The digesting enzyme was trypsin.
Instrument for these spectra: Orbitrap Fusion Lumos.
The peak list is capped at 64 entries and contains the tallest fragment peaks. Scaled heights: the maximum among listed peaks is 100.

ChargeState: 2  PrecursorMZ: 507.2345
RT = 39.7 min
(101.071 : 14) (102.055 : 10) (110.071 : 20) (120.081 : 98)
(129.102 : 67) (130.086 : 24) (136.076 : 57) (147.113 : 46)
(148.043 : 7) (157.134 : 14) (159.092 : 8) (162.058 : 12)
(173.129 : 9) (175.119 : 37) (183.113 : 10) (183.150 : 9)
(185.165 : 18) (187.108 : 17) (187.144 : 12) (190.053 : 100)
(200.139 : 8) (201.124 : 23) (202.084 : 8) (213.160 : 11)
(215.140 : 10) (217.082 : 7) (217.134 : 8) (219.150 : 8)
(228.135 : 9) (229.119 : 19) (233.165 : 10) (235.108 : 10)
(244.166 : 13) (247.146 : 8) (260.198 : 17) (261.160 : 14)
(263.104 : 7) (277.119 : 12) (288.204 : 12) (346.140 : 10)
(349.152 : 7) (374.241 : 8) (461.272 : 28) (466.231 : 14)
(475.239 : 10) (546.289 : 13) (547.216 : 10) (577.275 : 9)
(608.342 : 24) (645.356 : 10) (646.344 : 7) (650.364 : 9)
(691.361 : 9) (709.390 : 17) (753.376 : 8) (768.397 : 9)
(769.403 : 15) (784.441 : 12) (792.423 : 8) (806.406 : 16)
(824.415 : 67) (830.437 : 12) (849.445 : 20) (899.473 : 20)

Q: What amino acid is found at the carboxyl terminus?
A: Lysine (K).

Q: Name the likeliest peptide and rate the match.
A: [Acetyl]-M[Oxidation]DTFSNIK, probability 99%

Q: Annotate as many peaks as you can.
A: 120.08 imm. F, 129.10 y(1)-H2O+, 130.09 y(1)-NH3+, 147.11 y(1)+, 162.06 a(1)+, 190.05 b(1)+, 260.20 y(2)+, 349.15 internal FSN, 374.24 y(3)+, 461.27 y(4)+, 475.24 prec-CH4SO++, 608.34 y(5)+, 709.39 y(6)+, 806.41 y(7)-H2O+, 824.42 y(7)+

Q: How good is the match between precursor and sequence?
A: A theoretical m/z of 507.2341 puts the error at +0.9 ppm.